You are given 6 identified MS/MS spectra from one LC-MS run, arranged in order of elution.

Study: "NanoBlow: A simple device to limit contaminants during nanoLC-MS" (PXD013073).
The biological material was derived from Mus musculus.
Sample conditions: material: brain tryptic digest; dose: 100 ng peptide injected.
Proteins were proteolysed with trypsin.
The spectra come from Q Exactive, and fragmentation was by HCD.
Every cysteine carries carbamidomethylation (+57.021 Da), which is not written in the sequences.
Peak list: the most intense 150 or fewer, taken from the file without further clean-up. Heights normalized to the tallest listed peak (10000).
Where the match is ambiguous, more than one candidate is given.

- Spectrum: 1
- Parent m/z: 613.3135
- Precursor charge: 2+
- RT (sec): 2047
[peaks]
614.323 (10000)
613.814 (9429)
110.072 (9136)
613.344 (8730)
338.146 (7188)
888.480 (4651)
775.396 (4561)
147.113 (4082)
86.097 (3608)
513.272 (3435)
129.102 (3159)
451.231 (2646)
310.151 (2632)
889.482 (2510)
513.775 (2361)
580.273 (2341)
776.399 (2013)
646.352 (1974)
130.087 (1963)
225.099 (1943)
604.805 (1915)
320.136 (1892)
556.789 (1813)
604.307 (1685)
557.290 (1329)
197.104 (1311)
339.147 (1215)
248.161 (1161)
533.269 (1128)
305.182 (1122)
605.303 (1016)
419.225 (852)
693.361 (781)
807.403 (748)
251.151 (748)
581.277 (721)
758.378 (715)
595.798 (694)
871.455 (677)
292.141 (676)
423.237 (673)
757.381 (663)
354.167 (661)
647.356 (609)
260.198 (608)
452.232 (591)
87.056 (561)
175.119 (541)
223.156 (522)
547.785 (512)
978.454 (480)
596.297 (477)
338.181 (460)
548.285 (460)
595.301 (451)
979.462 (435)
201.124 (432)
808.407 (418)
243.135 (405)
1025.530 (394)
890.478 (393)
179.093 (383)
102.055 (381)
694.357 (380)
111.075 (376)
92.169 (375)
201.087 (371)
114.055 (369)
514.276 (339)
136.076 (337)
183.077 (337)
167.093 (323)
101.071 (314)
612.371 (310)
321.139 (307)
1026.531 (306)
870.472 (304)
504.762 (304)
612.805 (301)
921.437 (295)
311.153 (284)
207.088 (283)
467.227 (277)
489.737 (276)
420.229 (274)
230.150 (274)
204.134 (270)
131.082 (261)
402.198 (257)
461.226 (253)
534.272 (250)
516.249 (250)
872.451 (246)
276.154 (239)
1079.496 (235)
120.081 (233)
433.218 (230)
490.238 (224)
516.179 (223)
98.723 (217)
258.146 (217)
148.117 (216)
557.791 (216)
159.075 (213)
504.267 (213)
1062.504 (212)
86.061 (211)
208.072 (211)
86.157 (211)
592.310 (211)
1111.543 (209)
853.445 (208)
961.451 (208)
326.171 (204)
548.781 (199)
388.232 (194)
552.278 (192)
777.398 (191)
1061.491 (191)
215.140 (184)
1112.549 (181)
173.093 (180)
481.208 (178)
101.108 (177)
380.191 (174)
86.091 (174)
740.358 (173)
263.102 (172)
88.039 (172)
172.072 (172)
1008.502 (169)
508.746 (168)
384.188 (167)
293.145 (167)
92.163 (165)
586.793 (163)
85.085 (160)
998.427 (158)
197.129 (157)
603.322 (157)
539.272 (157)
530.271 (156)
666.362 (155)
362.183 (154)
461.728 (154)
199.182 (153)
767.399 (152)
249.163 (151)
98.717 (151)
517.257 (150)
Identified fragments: [(147.11, "y1"), (248.16, "y2"), (305.18, "y3"), (419.23, "y4"), (533.27, "y5"), (646.35, "y6"), (775.40, "y7"), (888.48, "y8"), (1025.53, "y9"), (513.27, "y9²⁺"), (556.79, "y10²⁺"), (114.06, "b1"), (201.09, "b2"), (338.15, "b3"), (451.23, "b4"), (580.27, "b5"), (693.36, "b6"), (807.40, "b7"), (921.44, "b8"), (461.23, "b8²⁺"), (489.74, "b9²⁺"), (129.10, "y1-H2O"), (130.09, "y1-NH3"), (230.15, "y2-H2O"), (402.20, "y4-NH3"), (757.38, "y7-H2O"), (870.47, "y8-H2O"), (871.46, "y8-NH3"), (504.27, "y9-H2O²⁺"), (504.76, "y9-NH3²⁺"), (547.79, "y10-H2O²⁺"), (183.08, "b2-H2O"), (320.14, "b3-H2O"), (433.22, "b4-H2O"), (86.06, "a1"), (173.09, "a2"), (310.15, "a3"), (423.24, "a4"), (552.28, "a5"), (604.31, "precursor-H2O²⁺"), (604.81, "precursor-NH3²⁺"), (131.08, "internal GT-CO"), (159.08, "internal GT"), (172.07, "internal NG"), (197.10, "internal SH-CO"), (207.09, "internal SH-H2O"), (215.14, "internal LE-CO"), (223.16, "internal HL-CO"), (225.10, "internal SH"), (243.14, "internal LE"), (251.15, "internal HL"), (338.18, "internal SHL"), (362.18, "internal HLE-H2O"), (380.19, "internal HLE"), (467.23, "internal SHLE"), (86.10, "immonium L/I"), (87.06, "immonium N"), (101.11, "immonium K"), (102.06, "immonium E"), (110.07, "immonium H"), (111.08, "immonium H M+1"), (148.12, "y1 M+1"), (249.16, "y2 M+1"), (311.15, "a3 M+1"), (321.14, "b3-H2O M+1"), (339.15, "b3 M+1"), (420.23, "y4 M+1"), (452.23, "b4 M+1"), (461.73, "b8²⁺ M+1"), (490.24, "b9²⁺ M+1"), (513.78, "y9²⁺ M+1"), (514.28, "y9²⁺ M+2"), (534.27, "y5 M+1"), (548.29, "y10-H2O²⁺ M+1"), (557.29, "y10²⁺ M+1"), (557.79, "y10²⁺ M+2"), (581.28, "b5 M+1"), (605.30, "precursor-NH3²⁺ M+1"), (647.36, "y6 M+1"), (776.40, "y7 M+1"), (777.40, "y7 M+2"), (808.41, "b7 M+1"), (872.45, "y8-NH3 M+1"), (889.48, "y8 M+1"), (890.48, "y8 M+2"), (1026.53, "y9 M+1")]
ID: [+42.0106]-ASHLELNNGTK (prob. 99%)
Modifications: acetylation on the N-terminus; Formula: C51H84N16O19; Theoretical neutral mass: 1224.6099 Da; Explained intensity: 68%; Order not shown by the fragments: none

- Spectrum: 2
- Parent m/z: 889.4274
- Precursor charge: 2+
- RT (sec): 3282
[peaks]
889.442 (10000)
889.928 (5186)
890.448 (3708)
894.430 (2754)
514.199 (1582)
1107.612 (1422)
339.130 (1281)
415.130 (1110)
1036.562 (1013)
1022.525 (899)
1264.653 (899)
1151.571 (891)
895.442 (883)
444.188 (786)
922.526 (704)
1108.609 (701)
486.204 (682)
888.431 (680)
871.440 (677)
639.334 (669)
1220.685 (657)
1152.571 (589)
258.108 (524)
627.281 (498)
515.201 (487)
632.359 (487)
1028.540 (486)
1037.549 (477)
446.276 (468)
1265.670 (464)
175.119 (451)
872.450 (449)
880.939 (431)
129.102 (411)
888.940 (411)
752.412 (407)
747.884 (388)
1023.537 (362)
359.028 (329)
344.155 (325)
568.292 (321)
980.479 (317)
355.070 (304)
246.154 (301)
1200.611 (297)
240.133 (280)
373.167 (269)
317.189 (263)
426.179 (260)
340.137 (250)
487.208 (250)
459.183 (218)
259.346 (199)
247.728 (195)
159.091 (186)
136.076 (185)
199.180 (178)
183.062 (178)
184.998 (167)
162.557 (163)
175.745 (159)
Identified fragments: [(175.12, "y1"), (246.15, "y2"), (894.43, "y8"), (1022.53, "y9"), (1151.57, "y10"), (1264.65, "y11"), (747.88, "y13²⁺"), (415.13, "b4"), (514.20, "b5"), (627.28, "b6"), (486.20, "a5"), (136.08, "immonium Y"), (487.21, "a5 M+1"), (515.20, "b5 M+1"), (1152.57, "y10 M+1")]
ID: [-17.0265]-QGDMVLEKPYSEATAR (prob. 99%)
Modifications: cyclisation to pyroglutamate on the N-terminus; Formula: C76H120N20O27S; Theoretical neutral mass: 1776.8352 Da; Explained intensity: 24%; Order not shown by the fragments: Q1-D3, P9-T14

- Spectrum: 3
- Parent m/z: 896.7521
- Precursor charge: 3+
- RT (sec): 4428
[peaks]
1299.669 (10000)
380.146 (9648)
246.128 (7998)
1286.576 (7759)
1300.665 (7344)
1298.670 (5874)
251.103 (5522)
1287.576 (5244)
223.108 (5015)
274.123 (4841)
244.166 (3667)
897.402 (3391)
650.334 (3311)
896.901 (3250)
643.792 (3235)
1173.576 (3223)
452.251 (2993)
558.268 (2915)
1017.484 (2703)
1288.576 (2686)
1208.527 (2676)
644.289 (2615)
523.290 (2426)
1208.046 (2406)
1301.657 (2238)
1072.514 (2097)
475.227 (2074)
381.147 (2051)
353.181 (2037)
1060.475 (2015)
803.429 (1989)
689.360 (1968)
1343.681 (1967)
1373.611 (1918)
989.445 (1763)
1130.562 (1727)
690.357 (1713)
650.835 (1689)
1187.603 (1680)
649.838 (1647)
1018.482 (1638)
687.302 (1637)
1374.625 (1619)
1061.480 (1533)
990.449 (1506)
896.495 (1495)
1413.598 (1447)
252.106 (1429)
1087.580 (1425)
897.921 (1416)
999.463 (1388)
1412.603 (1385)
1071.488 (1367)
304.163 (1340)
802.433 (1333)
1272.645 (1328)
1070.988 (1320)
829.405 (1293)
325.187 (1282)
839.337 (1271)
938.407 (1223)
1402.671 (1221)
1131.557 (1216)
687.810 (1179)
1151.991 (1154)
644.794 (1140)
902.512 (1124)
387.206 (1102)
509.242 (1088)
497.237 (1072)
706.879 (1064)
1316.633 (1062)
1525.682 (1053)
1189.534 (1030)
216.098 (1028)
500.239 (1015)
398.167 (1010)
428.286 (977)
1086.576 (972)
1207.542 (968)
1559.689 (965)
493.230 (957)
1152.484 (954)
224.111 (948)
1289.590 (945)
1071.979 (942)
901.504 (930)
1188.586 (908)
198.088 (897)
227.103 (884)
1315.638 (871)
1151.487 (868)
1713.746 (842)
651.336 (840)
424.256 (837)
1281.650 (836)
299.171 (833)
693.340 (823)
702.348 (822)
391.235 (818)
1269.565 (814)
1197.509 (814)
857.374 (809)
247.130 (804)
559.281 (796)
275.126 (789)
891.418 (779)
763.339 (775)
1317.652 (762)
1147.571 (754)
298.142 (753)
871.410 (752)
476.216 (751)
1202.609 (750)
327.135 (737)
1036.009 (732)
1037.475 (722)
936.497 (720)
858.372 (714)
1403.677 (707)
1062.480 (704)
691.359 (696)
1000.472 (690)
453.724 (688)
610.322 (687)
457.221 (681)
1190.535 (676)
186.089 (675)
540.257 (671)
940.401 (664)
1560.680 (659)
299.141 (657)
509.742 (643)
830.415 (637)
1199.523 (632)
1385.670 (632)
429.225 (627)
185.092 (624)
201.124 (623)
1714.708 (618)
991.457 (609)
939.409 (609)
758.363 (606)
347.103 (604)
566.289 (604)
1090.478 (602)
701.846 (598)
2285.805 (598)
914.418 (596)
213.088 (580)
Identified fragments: [(244.17, "y2"), (391.24, "y3"), (829.41, "y7"), (989.45, "y8"), (1060.48, "y9"), (1189.53, "y10"), (1286.58, "y11"), (643.79, "y11²⁺"), (1373.61, "y12"), (687.30, "y12²⁺"), (457.22, "b4"), (558.27, "b5"), (1017.48, "b9"), (509.24, "b9²⁺"), (1130.56, "b10"), (1187.60, "b11"), (1315.64, "b12"), (1402.67, "b13"), (701.85, "b13²⁺"), (1269.57, "y11-NH3"), (891.42, "y16-H2O²⁺"), (540.26, "b5-H2O"), (871.41, "b8-H2O"), (999.46, "b9-H2O"), (500.24, "b9-H2O²⁺"), (1385.67, "b13-NH3"), (693.34, "b13-NH3²⁺"), (1090.48, "b20-NH3²⁺"), (429.23, "a4"), (298.14, "internal PEA"), (299.17, "internal QLG"), (509.74, "b9²⁺ M+1"), (644.29, "y11²⁺ M+1"), (644.79, "y11²⁺ M+2"), (687.81, "y12²⁺ M+1"), (702.35, "b13²⁺ M+1"), (830.42, "y7 M+1"), (990.45, "y8 M+1"), (991.46, "y8 M+2"), (1000.47, "b9-H2O M+1"), (1018.48, "b9 M+1"), (1061.48, "y9 M+1"), (1062.48, "y9 M+2"), (1131.56, "b10 M+1"), (1190.54, "y10 M+1"), (1287.58, "y11 M+1"), (1288.58, "y11 M+2"), (1289.59, "y11 M+3"), (1316.63, "b12 M+1"), (1374.63, "y12 M+1"), (1403.68, "b13 M+1")]
ID: ATFHTPFSQLGQSPEACSSYTFPK (prob. 99%)
Modifications: only the fixed ones; Formula: C121H174N30O38S; Theoretical neutral mass: 2687.2326 Da; Explained intensity: 31%; Order not shown by the fragments: A1-H4, P6-Q9, S18-T21, P23-K24

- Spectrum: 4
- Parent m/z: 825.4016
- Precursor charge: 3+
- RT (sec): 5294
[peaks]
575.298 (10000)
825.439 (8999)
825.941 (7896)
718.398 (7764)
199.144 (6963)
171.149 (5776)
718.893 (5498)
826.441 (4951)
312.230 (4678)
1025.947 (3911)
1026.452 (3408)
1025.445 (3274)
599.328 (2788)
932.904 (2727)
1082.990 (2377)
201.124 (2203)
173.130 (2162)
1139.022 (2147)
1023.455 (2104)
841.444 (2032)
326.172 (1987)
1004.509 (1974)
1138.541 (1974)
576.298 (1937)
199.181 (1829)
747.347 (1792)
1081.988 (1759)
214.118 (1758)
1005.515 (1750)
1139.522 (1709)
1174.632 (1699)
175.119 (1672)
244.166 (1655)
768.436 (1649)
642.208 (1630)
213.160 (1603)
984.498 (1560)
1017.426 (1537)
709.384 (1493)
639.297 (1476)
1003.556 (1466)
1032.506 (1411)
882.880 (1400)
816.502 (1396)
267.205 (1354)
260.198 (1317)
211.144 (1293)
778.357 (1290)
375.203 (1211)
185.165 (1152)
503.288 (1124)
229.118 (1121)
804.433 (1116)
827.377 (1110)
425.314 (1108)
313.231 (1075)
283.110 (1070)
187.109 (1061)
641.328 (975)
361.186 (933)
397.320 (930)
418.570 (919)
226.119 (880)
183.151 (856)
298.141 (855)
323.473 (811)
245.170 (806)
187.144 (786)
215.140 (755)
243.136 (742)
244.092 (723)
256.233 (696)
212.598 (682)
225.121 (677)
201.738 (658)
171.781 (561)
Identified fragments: [(175.12, "y1"), (575.30, "y5"), (747.35, "y7"), (1023.46, "y9"), (882.88, "y15²⁺"), (1025.45, "y17²⁺"), (1081.99, "y18²⁺"), (1138.54, "y19²⁺"), (199.14, "b2"), (312.23, "b3"), (425.31, "b4"), (171.15, "a2"), (397.32, "a4"), (313.23, "b3 M+1"), (576.30, "y5 M+1"), (1025.95, "y17²⁺ M+1"), (1026.45, "y17²⁺ M+2")]
ID: VVLLWVNNHFNDFEGDPAMTR (prob. 90%)
Modifications: none; Formula: C112H164N30O32S; Theoretical neutral mass: 2473.1849 Da; Explained intensity: 33%; Order not shown by the fragments: W5-V6, N7-D12, F13-E14, G15-D16, P17-T20

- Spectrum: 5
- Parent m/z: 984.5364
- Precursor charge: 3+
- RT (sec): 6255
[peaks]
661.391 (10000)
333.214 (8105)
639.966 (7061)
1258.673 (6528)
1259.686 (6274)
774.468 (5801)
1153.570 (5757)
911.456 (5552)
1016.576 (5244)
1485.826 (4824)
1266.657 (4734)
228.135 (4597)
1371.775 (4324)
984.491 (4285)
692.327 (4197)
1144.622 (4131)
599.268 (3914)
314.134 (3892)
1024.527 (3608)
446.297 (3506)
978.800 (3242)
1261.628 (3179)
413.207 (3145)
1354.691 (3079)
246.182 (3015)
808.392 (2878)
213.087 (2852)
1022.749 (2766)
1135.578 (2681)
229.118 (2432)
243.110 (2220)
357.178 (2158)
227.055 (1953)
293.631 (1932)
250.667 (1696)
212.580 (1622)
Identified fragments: [(246.18, "y2"), (333.21, "y3"), (446.30, "y4"), (661.39, "y6"), (774.47, "y7"), (1016.58, "y9"), (1144.62, "y10"), (1258.67, "y11"), (1371.78, "y12"), (1485.83, "y13"), (413.21, "b4"), (213.09, "internal PD"), (228.14, "internal LN"), (243.11, "internal NQ"), (314.13, "internal PDT"), (357.18, "internal ELN"), (599.27, "internal PDTVGE"), (1259.69, "y11 M+1")]
ID: SIPDTVGELQAIELNLNQNQISQLSVK (prob. 90%)
Modifications: none; Formula: C127H215N35O45; Theoretical neutral mass: 2950.5611 Da; Explained intensity: 57%; Order not shown by the fragments: S1-D4, T5-L14, N19-Q20, S22-Q23, V26-K27

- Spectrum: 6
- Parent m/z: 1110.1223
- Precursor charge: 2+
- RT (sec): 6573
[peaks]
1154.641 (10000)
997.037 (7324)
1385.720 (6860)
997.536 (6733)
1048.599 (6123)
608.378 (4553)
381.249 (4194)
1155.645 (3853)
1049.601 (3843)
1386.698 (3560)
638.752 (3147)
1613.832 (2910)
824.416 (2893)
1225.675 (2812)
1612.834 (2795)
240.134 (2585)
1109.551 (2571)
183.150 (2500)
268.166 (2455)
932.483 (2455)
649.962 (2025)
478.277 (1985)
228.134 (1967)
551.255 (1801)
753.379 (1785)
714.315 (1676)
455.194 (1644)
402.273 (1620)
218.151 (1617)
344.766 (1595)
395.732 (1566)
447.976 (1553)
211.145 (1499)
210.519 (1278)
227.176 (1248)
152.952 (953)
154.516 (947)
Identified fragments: [(218.15, "y2"), (402.27, "y4"), (1154.64, "y11"), (1225.68, "y12"), (1385.72, "y13"), (1612.83, "y15"), (997.04, "y19²⁺"), (227.18, "b2"), (1048.60, "b10-NH3"), (183.15, "internal LP-CO"), (211.15, "internal LP"), (228.13, "internal LN"), (268.17, "internal PIG"), (381.25, "internal LPIG"), (608.38, "internal PIGLNI"), (997.54, "y19²⁺ M+1"), (1049.60, "b10-NH3 M+1"), (1155.65, "y11 M+1"), (1613.83, "y15 M+1")]
ID: LLPIGLNICAPGDQELIALAK (prob. 90%)
Modifications: only the fixed ones; Formula: C100H171N25O29S; Theoretical neutral mass: 2218.2395 Da; Explained intensity: 68%; Order not shown by the fragments: P3-L6, N7-I8, P11-I17, A18-L19, A20-K21